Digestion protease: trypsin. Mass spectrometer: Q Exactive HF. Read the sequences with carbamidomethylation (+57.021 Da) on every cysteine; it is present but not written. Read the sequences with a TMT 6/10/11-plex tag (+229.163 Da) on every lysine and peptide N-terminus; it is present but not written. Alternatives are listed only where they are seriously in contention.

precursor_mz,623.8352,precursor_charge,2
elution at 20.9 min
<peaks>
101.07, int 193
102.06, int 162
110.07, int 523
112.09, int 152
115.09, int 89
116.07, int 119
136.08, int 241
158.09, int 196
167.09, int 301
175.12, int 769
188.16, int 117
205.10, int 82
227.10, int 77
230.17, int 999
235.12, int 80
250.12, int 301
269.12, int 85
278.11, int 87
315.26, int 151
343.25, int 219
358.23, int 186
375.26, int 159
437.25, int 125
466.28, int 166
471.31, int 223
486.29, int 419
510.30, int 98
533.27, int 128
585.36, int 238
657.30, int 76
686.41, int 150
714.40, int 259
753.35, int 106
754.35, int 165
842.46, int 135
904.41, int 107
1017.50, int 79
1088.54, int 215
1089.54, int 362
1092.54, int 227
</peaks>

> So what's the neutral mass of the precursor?
Subtract 1.00728 from the m/z and multiply the result by 2: 1245.656 Da.

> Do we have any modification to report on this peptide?
No reportable modification.

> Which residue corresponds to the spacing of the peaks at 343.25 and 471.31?
A gap of 128.06 fits glutamine (Q), residue mass 128.06.

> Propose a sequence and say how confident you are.
LQNEQTER 0.99

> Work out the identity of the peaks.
{"101.07": "immonium Q", "102.06": "immonium E", "112.09": "immonium R-NH3", "158.09": "y1-NH3", "175.12": "y1", "230.17": "cleaved tag", "315.26": "a1", "343.25": "b1", "471.31": "b2", "533.27": "y4", "585.36": "b3", "686.41": "a4", "714.40": "b4", "842.46": "b5", "904.41": "y7"}